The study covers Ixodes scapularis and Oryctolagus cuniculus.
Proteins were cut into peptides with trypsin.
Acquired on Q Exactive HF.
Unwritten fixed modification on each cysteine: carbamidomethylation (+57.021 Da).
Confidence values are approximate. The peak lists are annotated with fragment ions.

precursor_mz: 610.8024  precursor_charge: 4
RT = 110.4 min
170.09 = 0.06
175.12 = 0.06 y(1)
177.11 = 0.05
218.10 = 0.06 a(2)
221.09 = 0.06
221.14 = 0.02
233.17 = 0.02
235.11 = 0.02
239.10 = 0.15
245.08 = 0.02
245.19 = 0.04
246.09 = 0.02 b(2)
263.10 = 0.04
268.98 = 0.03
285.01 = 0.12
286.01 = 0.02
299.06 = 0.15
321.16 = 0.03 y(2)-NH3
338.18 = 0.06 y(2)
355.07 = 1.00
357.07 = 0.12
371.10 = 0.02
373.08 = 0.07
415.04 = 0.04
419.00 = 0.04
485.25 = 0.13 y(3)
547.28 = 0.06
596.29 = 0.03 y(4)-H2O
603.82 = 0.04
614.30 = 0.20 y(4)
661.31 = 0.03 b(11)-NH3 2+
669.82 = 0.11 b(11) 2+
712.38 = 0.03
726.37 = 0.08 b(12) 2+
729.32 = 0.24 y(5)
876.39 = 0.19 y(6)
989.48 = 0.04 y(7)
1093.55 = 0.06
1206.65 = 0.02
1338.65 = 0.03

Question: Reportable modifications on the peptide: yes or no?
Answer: Modifications to report: none.

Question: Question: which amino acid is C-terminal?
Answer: Arginine (R).

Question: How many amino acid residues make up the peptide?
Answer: A total of 19 residues.

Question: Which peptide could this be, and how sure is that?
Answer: NMPFHIREPSEILFDEFYR, 0.99

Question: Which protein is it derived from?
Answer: Putative vitellogenin-1 (A0A4D5RGV6, Ixodes scapularis), residues 450 to 468.

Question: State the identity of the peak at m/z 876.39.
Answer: The peak at m/z 876.39 comes from y(6), that is, the last 6 residues (FDEFYR), charge 1+.

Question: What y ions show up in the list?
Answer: y1, y2, y3, y4, y5, y6 and y7.

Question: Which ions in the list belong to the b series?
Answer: b2, b11 and b12.